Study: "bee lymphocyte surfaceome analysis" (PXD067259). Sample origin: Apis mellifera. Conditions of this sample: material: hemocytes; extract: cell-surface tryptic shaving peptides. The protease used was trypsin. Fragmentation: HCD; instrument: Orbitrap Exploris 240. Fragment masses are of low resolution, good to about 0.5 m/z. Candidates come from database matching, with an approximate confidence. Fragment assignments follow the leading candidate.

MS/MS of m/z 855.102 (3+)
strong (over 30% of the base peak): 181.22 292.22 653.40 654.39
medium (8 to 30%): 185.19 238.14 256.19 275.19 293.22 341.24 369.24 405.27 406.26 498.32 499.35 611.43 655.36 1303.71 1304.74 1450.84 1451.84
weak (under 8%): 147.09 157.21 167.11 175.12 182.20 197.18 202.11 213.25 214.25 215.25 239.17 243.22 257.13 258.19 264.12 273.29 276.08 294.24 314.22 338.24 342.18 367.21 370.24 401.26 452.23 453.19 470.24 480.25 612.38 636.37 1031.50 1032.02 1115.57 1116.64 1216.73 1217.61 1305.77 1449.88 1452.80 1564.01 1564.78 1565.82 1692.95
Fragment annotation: y1 +R = 175.12, y2 +Y = 338.24, y3++ +F = 243.22, y5 +PA = 653.40, b2 +YQ = 292.22, b3 +I = 405.27, y1-H2O = 157.21, y5-NH3 = 636.37, b2-NH3 = 275.19, a2 = 264.12, b3 isotope = 406.26
Proposed sequence: YQIVPSALEIFSTSMKDPAFYR
Confidence: strong, 90%
PTMs: none
Theoretical neutral mass: 2562.2828 Da
Protein: Hexamerin 70a (Hex70a, A0A8U0WQF3)
Residues the ladder does not order: Y1-Q2, V4-D17, P18-A19